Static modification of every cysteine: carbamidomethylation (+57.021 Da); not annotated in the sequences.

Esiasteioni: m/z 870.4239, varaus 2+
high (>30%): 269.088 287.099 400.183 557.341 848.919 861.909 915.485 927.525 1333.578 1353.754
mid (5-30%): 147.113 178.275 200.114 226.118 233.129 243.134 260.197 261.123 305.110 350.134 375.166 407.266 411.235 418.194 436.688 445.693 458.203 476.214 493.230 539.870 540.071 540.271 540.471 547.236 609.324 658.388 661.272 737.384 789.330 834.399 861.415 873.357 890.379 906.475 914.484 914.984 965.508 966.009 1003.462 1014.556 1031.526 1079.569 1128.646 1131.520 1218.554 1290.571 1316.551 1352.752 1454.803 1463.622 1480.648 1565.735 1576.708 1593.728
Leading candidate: [Carbamyl]-RCTAEQTLQSDFLK
Probability: 0.25
Precursor neutral mass: 1738.833 Da
Peak assignments: 147.113: y(1) | 260.197: y(2) | 407.266: y(3) | 609.324: y(5) | 737.384: y(6) | 1079.569: y(9) | 200.114: b(1) | 661.272: b(5) | 789.330: b(6) | 890.379: b(7) | 445.693: b(7)^2 | 1003.462: b(8) | 1131.520: b(9) | 1218.554: b(10) | 1333.578: b(11) | 1480.648: b(12) | 1593.728: b(13) | 873.357: b(7)-17 | 436.688: b(7)-18^2 | 493.230: b(8)-18^2 | 1316.551: b(11)-17 | 1463.622: b(12)-17 | 1576.708: b(13)-17 | 1565.735: a(13) | 861.415: p-18^2 | 861.909: p-17^2 | 350.134: internal SDF

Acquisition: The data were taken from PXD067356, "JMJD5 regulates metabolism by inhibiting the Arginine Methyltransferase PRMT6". The study's record names Homo sapiens and Mus musculus. Conditions of this sample: genotype: JMJD5 catalytically dead mutant. Protease for the digest: trypsin. The instrument in this experiment was Orbitrap Fusion Lumos; ions were fragmented by HCD.